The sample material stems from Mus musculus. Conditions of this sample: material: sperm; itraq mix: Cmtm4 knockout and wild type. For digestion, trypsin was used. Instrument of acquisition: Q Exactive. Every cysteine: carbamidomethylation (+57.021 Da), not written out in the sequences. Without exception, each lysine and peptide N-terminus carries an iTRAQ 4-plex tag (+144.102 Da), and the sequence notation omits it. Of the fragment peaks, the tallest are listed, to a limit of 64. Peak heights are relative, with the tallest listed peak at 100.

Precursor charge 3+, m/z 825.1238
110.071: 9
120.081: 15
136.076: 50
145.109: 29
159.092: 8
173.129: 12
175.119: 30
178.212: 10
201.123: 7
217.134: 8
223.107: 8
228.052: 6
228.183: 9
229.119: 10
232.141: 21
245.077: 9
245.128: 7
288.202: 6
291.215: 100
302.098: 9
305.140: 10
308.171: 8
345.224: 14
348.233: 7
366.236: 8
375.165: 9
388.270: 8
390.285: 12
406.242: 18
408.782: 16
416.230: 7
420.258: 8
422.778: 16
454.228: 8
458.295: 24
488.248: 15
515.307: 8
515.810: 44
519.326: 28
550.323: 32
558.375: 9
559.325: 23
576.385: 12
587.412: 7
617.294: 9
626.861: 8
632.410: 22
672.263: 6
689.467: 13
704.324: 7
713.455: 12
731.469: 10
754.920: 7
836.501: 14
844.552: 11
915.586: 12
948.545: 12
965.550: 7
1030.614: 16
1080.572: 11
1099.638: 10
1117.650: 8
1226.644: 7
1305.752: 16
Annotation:
291.215,y1
406.242,y2
519.326,y3
632.410,y4
836.501,y6
965.550,y7
1080.572,y8
587.412,b3
731.469,b5
366.236,b5++
844.552,b6
422.778,b6++
915.586,b7
458.295,b7++
1030.614,b8
515.810,b8++
1117.650,b9
559.325,b9++
754.920,b12++
713.455,b5-H2O
1099.638,b9-H2O
550.323,b9-H2O++
173.129,SL-CO internal
201.123,SL internal
229.119,LD internal
245.077,DE internal
302.098,DEG internal
120.081,imm. F
136.076,imm. Y
145.109,tag ion
Proposed peptides:
- KLGGSLADSYLDEGFLLDK | 0.99
Molecular formula: C104[13C]9H181N24[15N]3O34 | Theoretical neutral mass: 2472.3477 Da | Precursor error: +0.7 ppm | Intensity explained: 62% | Protein: T-complex protein 1 subunit beta (Cct2, P80314) | Residues: 204-222 | Organism: Mus musculus | Order taken from the database: K1-G3, G4-S5, Y10-L11, G14-F15